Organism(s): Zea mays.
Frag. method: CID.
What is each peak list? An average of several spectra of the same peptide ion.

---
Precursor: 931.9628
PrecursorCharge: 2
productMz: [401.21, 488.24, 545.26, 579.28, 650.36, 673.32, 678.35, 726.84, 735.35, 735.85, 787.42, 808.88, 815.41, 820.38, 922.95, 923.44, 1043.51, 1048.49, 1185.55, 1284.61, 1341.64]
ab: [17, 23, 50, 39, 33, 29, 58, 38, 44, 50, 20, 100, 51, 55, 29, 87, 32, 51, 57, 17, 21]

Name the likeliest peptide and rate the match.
{"FVFQGVHDIFQGSPER": "confident, 99%"}

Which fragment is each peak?
401.21 y3, 488.24 y4, 545.26 y5, 673.32 y6, 820.38 y7, 1048.49 y9, 1185.55 y10, 1284.61 y11, 1341.64 y12, 735.35 y13(2+), 808.88 y14(2+), 579.28 b5, 678.35 b6, 815.41 b7, 1043.51 b9, 726.84 y13-NH3(2+), 650.36 a6, 787.42 a7, 922.95 prec-H2O(2+), 923.44 prec-NH3(2+), 735.85 y13(2+)+i